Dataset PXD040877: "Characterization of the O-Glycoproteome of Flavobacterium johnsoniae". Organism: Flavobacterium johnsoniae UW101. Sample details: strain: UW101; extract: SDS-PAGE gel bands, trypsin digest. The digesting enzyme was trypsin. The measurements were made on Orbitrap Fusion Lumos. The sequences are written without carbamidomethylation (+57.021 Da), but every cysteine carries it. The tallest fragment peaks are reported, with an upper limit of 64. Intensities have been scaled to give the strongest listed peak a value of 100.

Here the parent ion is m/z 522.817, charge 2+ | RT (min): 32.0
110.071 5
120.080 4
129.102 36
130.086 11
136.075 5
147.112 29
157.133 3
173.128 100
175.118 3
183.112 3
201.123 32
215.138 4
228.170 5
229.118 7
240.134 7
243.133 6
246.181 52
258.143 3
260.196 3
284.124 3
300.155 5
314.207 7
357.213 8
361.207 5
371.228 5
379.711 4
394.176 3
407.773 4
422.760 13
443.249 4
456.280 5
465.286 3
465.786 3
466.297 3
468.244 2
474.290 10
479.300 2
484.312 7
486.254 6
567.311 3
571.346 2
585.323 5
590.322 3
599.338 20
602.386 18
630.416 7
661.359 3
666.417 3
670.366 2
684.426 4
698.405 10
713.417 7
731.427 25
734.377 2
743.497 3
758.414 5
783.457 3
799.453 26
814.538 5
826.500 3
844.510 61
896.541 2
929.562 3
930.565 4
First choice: SILEKLDVK (near certain, 99%)
Mods: none | Calculated monoisotopic mass: 1043.6227 Da | Share of listed intensity explained: 78% | Bonds covered: 8 of 8 | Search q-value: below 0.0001 | Protein match: Hypothetical lipoprotein (Fjoh_2216, A5FHS5) | Protein's organism: Flavobacterium johnsoniae | Precursor neutral mass: 1043.619 Da
Assignments: 129.102 [y1-H2O], 130.086 [y1-NH3], 147.112 [y1], 173.128 [a2], 183.112 [b2-H2O], 201.123 [b2], 215.138 [internal LE-CO], 228.170 [y2-H2O], 240.134 [internal EK-H2O], 243.133 [internal LE], 246.181 [y2], 258.143 [internal EK], 314.207 [b3], 357.213 [y6-H2O 2+], 361.207 [y3], 371.228 [internal LEK], 422.760 [y7 2+], 443.249 [b4], 456.280 [y4-H2O], 474.290 [y4], 479.300 [y8 2+], 484.312 [internal ILEK], 486.254 [internal EKLD], 571.346 [b5], 602.386 [y5], 666.417 [b6-H2O], 684.426 [b6], 713.417 [y6-H2O], 731.427 [y6], 799.453 [b7], 826.500 [y7-H2O], 844.510 [y7]
Likely interfering peptide: LDAIKEILK/2 at m/z 521.83, with 229.118 [b2], 260.196 [y2], 300.155 [b3], 630.416 [y5], 743.497 [y6], 783.457 [b7], 814.538 [y7], 896.541 [b8], 929.562 [y8]